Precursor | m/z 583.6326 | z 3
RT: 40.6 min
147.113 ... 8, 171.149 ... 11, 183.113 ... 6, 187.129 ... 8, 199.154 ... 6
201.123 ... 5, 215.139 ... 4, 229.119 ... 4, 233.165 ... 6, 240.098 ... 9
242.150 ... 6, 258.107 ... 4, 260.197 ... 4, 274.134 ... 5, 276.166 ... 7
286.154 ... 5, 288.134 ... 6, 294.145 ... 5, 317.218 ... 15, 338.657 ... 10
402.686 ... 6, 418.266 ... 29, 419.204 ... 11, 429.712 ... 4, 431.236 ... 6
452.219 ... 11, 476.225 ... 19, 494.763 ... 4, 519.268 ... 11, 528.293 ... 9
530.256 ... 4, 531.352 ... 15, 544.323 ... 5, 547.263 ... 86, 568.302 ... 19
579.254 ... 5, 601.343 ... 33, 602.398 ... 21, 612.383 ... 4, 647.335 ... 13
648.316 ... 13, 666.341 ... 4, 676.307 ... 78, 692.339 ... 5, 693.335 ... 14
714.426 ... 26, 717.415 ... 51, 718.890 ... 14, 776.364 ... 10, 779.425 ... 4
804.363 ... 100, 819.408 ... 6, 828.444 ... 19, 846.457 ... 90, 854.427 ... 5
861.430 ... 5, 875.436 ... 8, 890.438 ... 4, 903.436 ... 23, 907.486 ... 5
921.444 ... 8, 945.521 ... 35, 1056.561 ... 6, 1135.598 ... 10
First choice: RFDGAEQVEDALTGLK
Estimated probability: 0.99
PTMs: none | Molecular formula: C75H121N21O27 | Theoretical neutral mass: 1747.8741 Da | Error: +1.1 ppm | Bond coverage: 12 of 15 | Organism: Arabidopsis thaliana | Stretches of unproven order: R1-D3, D10-A11
Labelled peaks: b7 (804.363), y8 (846.457), b5 (547.263), b6 (676.307), y7 (717.415), y9 (945.521), y4 (418.266), b8 (903.436), b4 (476.225), y8-H2O (828.444), y5 (531.352), y3 (317.218), a5 (519.268), b8(2+) (452.219), b3 (419.204), a7 (776.364), b6(2+) (338.657), int EQ-H2O (240.098), y10-H2O(2+) (528.293), a8 (875.436), y1 (147.113), y10-NH3 (1056.561), b7(2+) (402.686), y4-NH3(2+) (201.123), b5(2+) (274.134), y2 (260.197), int VE (229.119), int LT (215.139), int EQ (258.107)
Another precursor seems to contribute: GEHPASLQTLLGIQQR, 3+, precursor 583.32. Ions: y3 (431.236), y4 (544.323), b6 (579.254), y5 (601.343), b7 (692.339), y6 (714.426), b9 (921.444)

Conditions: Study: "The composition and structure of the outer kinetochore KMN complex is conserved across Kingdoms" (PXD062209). Sample origin: Arabidopsis thaliana. Recorded for this sample: material: cell suspension culture; extract: GSrhino affinity purification, on-bead digest. The sample was digested using trypsin. Acquisition instrument: Q Exactive.